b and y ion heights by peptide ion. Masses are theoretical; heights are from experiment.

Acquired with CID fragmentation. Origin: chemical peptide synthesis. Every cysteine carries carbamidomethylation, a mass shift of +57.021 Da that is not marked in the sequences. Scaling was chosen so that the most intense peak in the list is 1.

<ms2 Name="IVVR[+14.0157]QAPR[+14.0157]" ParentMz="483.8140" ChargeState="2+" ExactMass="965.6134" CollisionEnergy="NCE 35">
<x>189.135 213.160 241.676 286.187 312.228 328.204 341.224 357.224 377.738 389.750 427.272 485.283 610.404 681.441 754.468 778.493</x>
<intensity>0.270 0.470 0.010 0.250 0.120 0.040 0.090 0.300 0.080 0.040 0.050 0.030 0.150 1.000 0.020 0.280</intensity>
<ann>"y1" "b2" "b4^2" "y2" "b3" "y5^2" "b6^2" "y3" "y6^2" "b7^2" "y7^2" "y4" "b5" "b6" "y6" "b7"</ann>
</ms2>

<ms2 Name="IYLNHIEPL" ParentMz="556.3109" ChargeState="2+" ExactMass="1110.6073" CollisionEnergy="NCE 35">
<x>229.155 277.155 358.197 390.239 490.764 499.769 722.383 754.425 835.467 883.467 998.531</x>
<intensity>0.570 0.050 0.010 0.020 0.160 0.030 0.030 0.050 0.130 1.000 0.010</intensity>
<ann>"y2" "b2" "y3" "b3" "b8^2" "y8^2" "y6" "b6" "y7" "b7" "y8"</ann>
</ms2>

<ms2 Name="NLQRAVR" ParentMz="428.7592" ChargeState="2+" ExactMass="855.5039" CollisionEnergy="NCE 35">
<x>175.119 228.134 251.166 256.651 274.187 292.169 315.196 341.703 345.224 356.193 371.738 501.326 512.294 583.331 629.384 682.399</x>
<intensity>0.673 0.112 0.041 0.041 0.092 0.020 0.102 0.031 0.286 0.082 0.122 0.041 0.122 0.173 0.061 1.000</intensity>
<ann>"y1" "b2" "y4^2" "b4^2" "y2" "b5^2" "y5^2" "b6^2" "y3" "b3" "y6^2" "y4" "b4" "b5" "y5" "b6"</ann>
</ms2>

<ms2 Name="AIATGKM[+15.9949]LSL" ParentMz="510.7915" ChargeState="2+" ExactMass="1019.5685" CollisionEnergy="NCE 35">
<x>185.128 219.134 256.166 271.668 332.218 357.213 383.212 401.728 414.235 418.731 445.244 475.273 479.253 542.330 607.348 664.370 689.365 765.417 802.449 836.455 889.481</x>
<intensity>0.228 0.240 0.152 0.025 0.025 0.228 0.114 0.076 0.101 0.583 1.000 0.266 0.152 0.063 0.291 0.468 0.101 0.430 0.481 0.848 0.304</intensity>
<ann>"b2" "y2" "b3" "b6^2" "y3" "b4" "y7^2" "b8^2" "b5" "y8^2" "b9^2" "y9^2" "y4" "b6" "y5" "y6" "b7" "y7" "b8" "y8" "b9"</ann>
</ms2>